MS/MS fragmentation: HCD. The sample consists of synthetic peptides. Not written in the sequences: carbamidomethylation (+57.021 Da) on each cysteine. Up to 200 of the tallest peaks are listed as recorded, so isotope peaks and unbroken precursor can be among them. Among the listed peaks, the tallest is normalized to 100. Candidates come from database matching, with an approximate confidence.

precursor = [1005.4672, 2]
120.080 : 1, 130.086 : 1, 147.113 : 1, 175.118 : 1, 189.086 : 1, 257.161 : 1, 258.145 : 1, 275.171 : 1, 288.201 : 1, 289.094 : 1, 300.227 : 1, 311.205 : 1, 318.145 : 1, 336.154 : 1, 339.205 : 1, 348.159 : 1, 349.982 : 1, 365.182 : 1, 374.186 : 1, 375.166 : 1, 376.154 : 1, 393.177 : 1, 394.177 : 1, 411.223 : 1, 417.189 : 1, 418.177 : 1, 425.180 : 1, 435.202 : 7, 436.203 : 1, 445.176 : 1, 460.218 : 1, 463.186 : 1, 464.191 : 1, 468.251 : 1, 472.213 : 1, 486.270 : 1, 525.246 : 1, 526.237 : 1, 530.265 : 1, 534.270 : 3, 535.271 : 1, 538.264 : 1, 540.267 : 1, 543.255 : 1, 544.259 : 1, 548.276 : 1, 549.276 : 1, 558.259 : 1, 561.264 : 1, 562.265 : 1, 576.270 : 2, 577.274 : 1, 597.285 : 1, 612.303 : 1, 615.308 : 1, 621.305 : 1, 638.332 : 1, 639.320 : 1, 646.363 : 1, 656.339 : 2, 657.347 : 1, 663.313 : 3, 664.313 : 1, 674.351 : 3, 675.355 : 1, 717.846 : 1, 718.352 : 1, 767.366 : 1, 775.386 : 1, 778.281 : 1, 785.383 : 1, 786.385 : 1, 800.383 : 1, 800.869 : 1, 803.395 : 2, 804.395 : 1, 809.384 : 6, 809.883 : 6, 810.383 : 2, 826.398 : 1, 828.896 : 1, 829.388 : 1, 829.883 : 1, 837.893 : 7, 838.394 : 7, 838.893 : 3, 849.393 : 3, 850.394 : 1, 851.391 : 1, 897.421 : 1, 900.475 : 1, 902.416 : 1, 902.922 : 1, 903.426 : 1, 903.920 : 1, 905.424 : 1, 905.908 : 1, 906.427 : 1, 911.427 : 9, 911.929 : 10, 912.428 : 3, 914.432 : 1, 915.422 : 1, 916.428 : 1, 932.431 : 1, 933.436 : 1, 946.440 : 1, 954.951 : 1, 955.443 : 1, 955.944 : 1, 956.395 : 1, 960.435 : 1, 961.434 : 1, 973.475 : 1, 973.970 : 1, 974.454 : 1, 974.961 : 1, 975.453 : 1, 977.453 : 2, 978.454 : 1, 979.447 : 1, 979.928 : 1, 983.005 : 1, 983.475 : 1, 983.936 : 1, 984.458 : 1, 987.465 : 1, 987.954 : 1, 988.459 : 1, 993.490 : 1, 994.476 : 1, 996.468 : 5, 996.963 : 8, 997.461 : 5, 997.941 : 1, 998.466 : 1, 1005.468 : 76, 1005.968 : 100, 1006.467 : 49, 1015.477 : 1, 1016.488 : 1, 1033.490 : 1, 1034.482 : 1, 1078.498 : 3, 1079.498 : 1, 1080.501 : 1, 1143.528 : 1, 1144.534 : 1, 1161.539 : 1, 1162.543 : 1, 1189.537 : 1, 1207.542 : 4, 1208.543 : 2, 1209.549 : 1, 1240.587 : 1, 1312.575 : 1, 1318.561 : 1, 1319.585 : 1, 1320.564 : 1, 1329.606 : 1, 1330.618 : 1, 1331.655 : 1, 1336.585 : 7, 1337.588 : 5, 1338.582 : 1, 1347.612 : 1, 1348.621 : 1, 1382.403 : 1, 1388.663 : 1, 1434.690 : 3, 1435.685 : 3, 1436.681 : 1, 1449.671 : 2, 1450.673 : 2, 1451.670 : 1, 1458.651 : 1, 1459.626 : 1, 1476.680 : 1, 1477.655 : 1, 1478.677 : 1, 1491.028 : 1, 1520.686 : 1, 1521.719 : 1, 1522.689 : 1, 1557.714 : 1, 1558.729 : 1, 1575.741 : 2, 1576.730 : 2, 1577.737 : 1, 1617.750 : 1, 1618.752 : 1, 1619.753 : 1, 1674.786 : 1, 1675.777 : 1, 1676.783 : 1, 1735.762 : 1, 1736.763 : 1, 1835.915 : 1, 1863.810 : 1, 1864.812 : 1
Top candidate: TSFGPALEETQWEVCQK (prob. 99%)
Modified residues: only the fixed ones; Error: -0.1 ppm; Explained intensity: 91%; Cleavages seen: 15 of 16; Residues whose order the peaks leave open: P5-A6
Fragment annotation:
120.080 F immonium
130.086 y1-NH3
147.113 y1
189.086 b2
257.161 y2-H2O
258.145 y2-NH3
275.171 y2
318.145 b3-H2O
336.154 b3
339.205 int(GPAL)
365.182 a4
375.166 b4-H2O
393.177 b4
394.177 b4 isotope
411.223 int(PALE)
417.189 y3-H2O
418.177 y3-NH3
435.202 y3
436.203 y3 isotope
472.213 b5-H2O
534.270 y4
535.271 y4 isotope
540.267 int(PALEE)
543.255 b6-H2O
544.259 b6-H2O isotope
561.264 b6
562.265 b6 isotope
656.339 b7-H2O
657.347 b7-H2O isotope
663.313 y5
664.313 y5 isotope
674.351 b7
675.355 b7 isotope
785.383 b8-H2O
786.385 b8-H2O isotope
800.383 y13-H2O++
800.869 y13-NH3++
803.395 b8
804.395 b8 isotope
809.384 y13++
809.883 y13++ isotope
810.383 y13++ 2nd isotope
828.896 y14-H2O++
829.388 y14-NH3++
829.883 y14-NH3++ isotope
837.893 y14++
838.394 y14++ isotope
838.893 y14++ 2nd isotope
849.393 y6
850.394 y6 isotope
851.391 y6 2nd isotope
902.416 y15-H2O++
902.922 y15-NH3++
903.426 y15-NH3++ isotope
903.920 y15-NH3++ 2nd isotope
911.427 y15++
911.929 y15++ isotope
912.428 y15++ 2nd isotope
914.432 b9-H2O
932.431 b9
933.436 b9 isotope
946.440 y16-NH3++
954.951 y16++
960.435 y7-NH3
961.434 y7-NH3 isotope
977.453 y7
978.454 y7 isotope
996.468 p-H2O++
996.963 p-NH3++
997.461 p-NH3++ isotope
1005.468 p++
1005.968 p++ isotope
1006.467 p++ 2nd isotope
1015.477 b10-H2O
1016.488 b10-H2O isotope
1033.490 b10
1078.498 y8
1079.498 y8 isotope
1080.501 y8 2nd isotope
1143.528 b11-H2O
1144.534 b11-H2O isotope
1161.539 b11
1162.543 b11 isotope
1189.537 y9-H2O
1207.542 y9
1208.543 y9 isotope
1209.549 y9 2nd isotope
1318.561 y10-H2O
1329.606 b12-H2O
1330.618 b12-H2O isotope
1336.585 y10
1337.588 y10 isotope
1338.582 y10 2nd isotope
1347.612 b12
1348.621 b12 isotope
1449.671 y11
1450.673 y11 isotope
1451.670 y11 2nd isotope
1458.651 b13-H2O
1459.626 b13-NH3
1476.680 b13
1557.714 b14-H2O
1558.729 b14-H2O isotope
1575.741 b14
1617.750 y13
1618.752 y13 isotope
1619.753 y13 2nd isotope
1674.786 y14
1675.777 y14 isotope
1676.783 y14 2nd isotope
1735.762 b15
1736.763 b15 isotope
1863.810 b16
1864.812 b16 isotope